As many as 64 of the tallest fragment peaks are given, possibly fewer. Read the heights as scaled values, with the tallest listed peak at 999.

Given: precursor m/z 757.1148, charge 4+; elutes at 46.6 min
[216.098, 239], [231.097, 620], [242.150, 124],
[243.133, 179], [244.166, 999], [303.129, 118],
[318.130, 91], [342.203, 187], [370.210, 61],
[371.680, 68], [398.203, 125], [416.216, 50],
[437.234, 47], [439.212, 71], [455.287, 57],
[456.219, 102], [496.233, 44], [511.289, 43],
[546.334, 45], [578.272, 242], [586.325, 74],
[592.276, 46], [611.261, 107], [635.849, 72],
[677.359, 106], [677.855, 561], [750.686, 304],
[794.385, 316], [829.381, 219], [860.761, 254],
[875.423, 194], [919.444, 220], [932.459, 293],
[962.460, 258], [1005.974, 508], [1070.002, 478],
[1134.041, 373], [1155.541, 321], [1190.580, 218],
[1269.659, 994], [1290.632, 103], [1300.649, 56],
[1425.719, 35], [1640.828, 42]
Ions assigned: internal SQ at 216.098; b2 at 231.097; internal LQ at 242.150; internal SQS at 303.129; b3 at 318.130; internal LQQ at 370.210; y6(2+) at 371.680; internal SQSL at 416.216; y10(2+) at 578.272; b22(3+) at 794.385; y7 at 829.381; y23(3+) at 860.761; y15(2+) at 875.423; y25(3+) at 932.459; y17(2+) at 962.460; y18(2+) at 1005.974; y19(2+) at 1070.002; y20(2+) at 1134.041; y10 at 1155.541; y21(2+) at 1190.580; y23(2+) at 1290.632
Proposed peptides: {"TESQSLLQQSSSPFRGHPTQSPGYSYR": "99%"}
Error: -0.8 ppm
Explained intensity: 53%
Bond coverage: 13 of 26
From protein: Histone-lysine N-methyltransferase SETD5 (Setd5, Q5XJV7)
Residues: 1248-1274
Precursor neutral mass: 3024.430 Da
Order taken from the database: T1-E2, S5-L6, P13-H17, P18-Q20, G23-R27

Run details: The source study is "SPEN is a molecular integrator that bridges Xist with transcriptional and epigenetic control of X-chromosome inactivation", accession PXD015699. Species: Mus musculus. Experimental condition: material: nuclear extract; extract: GFP-trap immunoprecipitate. The proteins underwent trypsin digestion. Mass spectrometer: Q Exactive HF-X. Fragmentation method: HCD.